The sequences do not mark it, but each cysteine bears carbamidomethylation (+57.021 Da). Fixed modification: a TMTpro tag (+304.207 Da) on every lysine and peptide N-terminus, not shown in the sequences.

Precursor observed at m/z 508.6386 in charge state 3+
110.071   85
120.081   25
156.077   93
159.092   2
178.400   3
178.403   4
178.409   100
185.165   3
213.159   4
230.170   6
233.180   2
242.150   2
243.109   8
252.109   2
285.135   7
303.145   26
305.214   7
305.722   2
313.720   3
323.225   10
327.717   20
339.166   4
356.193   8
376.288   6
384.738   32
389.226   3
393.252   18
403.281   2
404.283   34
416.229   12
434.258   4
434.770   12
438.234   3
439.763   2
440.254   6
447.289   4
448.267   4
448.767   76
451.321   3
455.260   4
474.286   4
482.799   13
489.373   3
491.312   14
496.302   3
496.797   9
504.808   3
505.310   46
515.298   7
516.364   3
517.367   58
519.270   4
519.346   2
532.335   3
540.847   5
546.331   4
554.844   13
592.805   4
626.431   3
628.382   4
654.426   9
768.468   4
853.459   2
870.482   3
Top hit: VLHNQLVLFH
Confidence: confident
Next best: -
Calculated monoisotopic mass: 1522.8945 Da | Explained intensity: 72% | Backbone bonds with an ion: 9 of 9 | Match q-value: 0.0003 | Protein: Arfaptin-1 (ARFIP1, P53367) | Cleavage: one end was not made by the enzyme | Stretches of unproven order: none
Peak annotations:
m/z 156.077: y1
m/z 303.145: y2
m/z 416.229: y3
m/z 515.298: y4
m/z 628.382: y5
m/z 870.482: y7
m/z 404.283: b1
m/z 517.367: b2
m/z 654.426: b3
m/z 327.717: b3++
m/z 768.468: b4
m/z 384.738: b4++
m/z 448.767: b5++
m/z 505.310: b6++
m/z 554.844: b7++
m/z 285.135: y2-H2O
m/z 853.459: y7-NH3
m/z 439.763: b5-H2O++
m/z 440.254: b5-NH3++
m/z 496.302: b6-H2O++
m/z 496.797: b6-NH3++
m/z 546.331: b7-NH3++
m/z 376.288: a1
m/z 489.373: a2
m/z 626.431: a3
m/z 185.165: int. LV-CO
m/z 213.159: int. LV
m/z 242.150: int. QL
m/z 243.109: int. NQ
m/z 252.109: int. HN
m/z 356.193: int. NQL
m/z 455.260: int. NQLV
m/z 110.071: imm H
m/z 120.081: imm F
m/z 305.214: cleaved tag

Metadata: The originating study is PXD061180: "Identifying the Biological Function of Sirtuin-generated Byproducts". Organism: Homo sapiens. For digestion, trypsin was used. MS/MS on Orbitrap Fusion Lumos, fragmentation by HCD.